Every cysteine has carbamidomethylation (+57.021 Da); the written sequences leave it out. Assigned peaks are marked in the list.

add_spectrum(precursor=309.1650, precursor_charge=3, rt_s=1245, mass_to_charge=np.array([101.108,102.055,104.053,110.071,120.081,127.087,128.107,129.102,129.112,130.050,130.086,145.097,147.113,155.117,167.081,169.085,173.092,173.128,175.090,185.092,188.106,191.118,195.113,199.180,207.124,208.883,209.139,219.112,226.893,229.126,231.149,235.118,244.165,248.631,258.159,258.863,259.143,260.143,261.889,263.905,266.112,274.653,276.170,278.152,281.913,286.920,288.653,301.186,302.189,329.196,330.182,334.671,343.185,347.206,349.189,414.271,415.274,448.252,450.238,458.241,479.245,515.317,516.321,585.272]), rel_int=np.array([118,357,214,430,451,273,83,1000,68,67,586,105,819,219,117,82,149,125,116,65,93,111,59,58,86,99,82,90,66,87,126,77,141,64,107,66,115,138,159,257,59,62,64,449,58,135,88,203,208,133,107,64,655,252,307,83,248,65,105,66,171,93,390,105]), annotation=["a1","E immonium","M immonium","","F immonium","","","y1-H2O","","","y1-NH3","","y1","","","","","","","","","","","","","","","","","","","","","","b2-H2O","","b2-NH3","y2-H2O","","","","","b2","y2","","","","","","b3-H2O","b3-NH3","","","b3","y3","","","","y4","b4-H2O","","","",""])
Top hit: KFAETAMK
Match confidence: 99%
Mods: none; Monoisotopic mass: 924.4739 Da; Precursor mass error: -0.8 ppm; Bonds covered: 6 of 7

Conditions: Protein cleavage by trypsin. Instrument and fragmentation method: Q Exactive HF, HCD.